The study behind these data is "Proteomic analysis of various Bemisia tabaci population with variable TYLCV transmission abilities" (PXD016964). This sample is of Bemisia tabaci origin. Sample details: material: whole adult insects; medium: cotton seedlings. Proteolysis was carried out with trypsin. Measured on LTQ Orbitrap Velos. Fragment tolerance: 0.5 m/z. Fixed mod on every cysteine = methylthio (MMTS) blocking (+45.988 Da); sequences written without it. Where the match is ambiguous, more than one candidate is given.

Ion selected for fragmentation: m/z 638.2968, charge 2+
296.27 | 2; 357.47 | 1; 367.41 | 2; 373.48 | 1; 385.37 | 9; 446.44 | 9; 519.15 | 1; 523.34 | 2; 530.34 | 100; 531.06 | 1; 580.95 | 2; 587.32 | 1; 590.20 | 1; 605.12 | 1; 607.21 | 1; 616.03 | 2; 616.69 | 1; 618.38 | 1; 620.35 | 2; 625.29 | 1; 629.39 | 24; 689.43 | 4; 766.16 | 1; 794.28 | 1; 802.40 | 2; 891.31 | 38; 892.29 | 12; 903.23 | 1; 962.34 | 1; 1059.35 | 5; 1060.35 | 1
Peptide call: DTPAPGSYNPEK
Conf.: firm
Modified residues: none; Elemental formula: C55H82N14O21; Monoisotopic mass: 1274.5779 Da; Backbone bonds with an ion: 3 of 11; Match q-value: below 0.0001; Source protein: Outer dense fiber protein 3 (BEMITA_LOCUS11896, A0A9P0ALU8); Protein positions: 207-218; Measured neutral mass: 1274.579 Da
Fragment matches:
891.31	y8
446.44	y8²⁺
1059.35	y10
530.34	y10²⁺
580.95	y11²⁺
385.37	b4
629.39	p-H2O²⁺
892.29	y8 13C
1060.35	y10 13C